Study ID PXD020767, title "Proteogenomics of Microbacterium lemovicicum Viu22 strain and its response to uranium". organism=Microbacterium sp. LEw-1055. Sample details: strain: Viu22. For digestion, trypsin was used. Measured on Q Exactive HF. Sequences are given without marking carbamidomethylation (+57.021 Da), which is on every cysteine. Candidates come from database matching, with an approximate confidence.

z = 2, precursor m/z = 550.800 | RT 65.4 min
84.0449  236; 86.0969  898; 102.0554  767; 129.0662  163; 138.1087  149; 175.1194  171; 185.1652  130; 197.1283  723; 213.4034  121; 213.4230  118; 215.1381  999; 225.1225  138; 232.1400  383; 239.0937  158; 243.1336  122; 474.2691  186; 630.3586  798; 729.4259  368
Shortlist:
#1 EIEVGVLEGR (confidence 99%)
Modifications: none
Calculated monoisotopic mass: 1099.5873 Da
Matched intensity: 76%
Cleavages seen: 6 of 9
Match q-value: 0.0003
What each peak is: 84.0449 -> immonium E-18; 86.0969 -> immonium L/I; 102.0554 -> a1; 175.1194 -> y1; 215.1381 -> a2; 225.1225 -> b2-18; 232.1400 -> y2; 243.1336 -> b2; 474.2691 -> y4; 630.3586 -> y6; 729.4259 -> y7